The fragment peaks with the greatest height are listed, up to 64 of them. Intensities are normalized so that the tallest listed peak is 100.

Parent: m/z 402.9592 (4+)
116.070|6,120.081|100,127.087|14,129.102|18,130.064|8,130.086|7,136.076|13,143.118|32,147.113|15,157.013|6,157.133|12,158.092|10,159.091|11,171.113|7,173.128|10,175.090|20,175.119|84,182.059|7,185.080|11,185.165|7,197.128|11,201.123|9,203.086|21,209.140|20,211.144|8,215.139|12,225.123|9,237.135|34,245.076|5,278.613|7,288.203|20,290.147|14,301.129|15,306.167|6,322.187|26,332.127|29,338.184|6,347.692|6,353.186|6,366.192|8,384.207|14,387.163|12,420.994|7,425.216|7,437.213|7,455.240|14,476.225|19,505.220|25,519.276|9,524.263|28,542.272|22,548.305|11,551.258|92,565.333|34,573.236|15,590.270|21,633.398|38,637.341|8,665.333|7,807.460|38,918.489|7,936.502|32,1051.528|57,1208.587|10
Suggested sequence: AMEIIDELEPHRR
Confidence: 0.99
Other possibilities: -
Mods: none
Calculated monoisotopic mass: 1607.8090 Da
Precursor error: -0.8 ppm
Cleavages seen: 8 of 12
Observed mass: 1607.808 Da
Peak identities: y_1-NH3 158.092 | a_2 175.090 | y_1 175.119 | b_2 203.086 | b_3 332.127 | y_5++ 347.692 | y_4-NH3 548.305 | y_4 565.333 | y_6 807.460 | y_7-H2O 918.489 | y_7 936.502 | y_8 1051.528

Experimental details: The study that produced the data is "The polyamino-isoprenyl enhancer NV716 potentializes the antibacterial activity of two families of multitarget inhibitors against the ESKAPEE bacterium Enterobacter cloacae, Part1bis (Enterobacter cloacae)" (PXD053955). The material is from Enterobacter cloacae. Recorded for this sample: strain: ATCC 23355; material: cell lysate; extract: streptavidin enrichment of click-labelled proteins. Proteins were cut into peptides with trypsin. Note that the instrument was Q Exactive Plus. Multiply charged fragments may be listed at their singly charged m/z, since the data were charge-deconvoluted.